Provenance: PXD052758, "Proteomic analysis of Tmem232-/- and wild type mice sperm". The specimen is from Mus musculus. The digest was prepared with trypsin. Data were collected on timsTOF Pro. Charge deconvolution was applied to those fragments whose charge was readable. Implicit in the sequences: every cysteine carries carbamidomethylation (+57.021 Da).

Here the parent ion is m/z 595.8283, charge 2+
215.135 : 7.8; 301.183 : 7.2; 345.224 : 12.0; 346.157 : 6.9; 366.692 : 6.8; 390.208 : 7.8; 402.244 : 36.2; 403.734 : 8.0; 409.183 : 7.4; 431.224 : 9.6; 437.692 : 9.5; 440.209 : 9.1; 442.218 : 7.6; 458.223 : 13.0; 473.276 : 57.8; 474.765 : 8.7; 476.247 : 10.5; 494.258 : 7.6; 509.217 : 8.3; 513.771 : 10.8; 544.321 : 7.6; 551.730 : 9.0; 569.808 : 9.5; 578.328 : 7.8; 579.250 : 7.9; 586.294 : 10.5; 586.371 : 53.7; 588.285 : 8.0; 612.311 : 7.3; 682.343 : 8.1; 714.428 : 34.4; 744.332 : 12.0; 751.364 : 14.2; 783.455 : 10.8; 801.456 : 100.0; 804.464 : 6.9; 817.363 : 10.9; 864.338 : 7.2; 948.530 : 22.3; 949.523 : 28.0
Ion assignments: 345.224: y3 +AVR; 402.244: y4 +G; 473.276: y5 +A; 586.371: y6 +I; 714.428: y7 +Q; 801.456: y8 +S; 948.530: y9 +F; 474.765: y9++; 390.208: b3 +ELF; 783.455: y8-H2O; 215.135: a2; 476.247: internal LFSQ
Top hit: ELFSQIAGAVR [firm, 99%]
PTMs: none | Mass error: -2.9 ppm | Matched intensity: 58% | Protein: Testis-specific serine/threonine-protein kinase 6 (Tssk6, Q925K9) | Taxon: Mus musculus | Precursor neutral mass: 1189.642 Da